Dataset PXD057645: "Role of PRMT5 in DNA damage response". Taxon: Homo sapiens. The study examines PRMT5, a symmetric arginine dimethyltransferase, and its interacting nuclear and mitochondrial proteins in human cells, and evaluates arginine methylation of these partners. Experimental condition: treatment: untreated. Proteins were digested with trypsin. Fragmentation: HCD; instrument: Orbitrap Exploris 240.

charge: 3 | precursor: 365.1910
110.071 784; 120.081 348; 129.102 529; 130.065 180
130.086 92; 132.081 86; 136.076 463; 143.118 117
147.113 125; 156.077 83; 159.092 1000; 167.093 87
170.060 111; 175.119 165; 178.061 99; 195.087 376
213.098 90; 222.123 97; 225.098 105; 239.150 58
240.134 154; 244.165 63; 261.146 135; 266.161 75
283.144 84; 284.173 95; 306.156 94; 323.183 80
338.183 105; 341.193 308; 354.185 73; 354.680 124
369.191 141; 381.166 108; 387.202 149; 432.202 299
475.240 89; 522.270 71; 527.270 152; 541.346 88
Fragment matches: 147.11: y1, 284.17: y2, 341.19: y3, 527.27: y4, 129.10: y1-H2O, 130.09: y1-NH3, 266.16: y2-H2O, 323.18: y3-H2O, 239.15: b2-H2O, 240.13: b2-NH3, 120.08: b2-H2O^2, 387.20: b3-NH3, 167.09: GH-CO internal, 195.09: GH internal, 381.17: WGH internal, 110.07: imm(H), 136.08: imm(Y), 159.09: imm(W)
Plausible peptides:
* QKFYWGHK, 99%
Modified residues: none
Mass error: +0.6 ppm
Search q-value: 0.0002
From protein: ATP-citrate synthase (ACLY, P53396)
Protein positions: 539-546
Species: Homo sapiens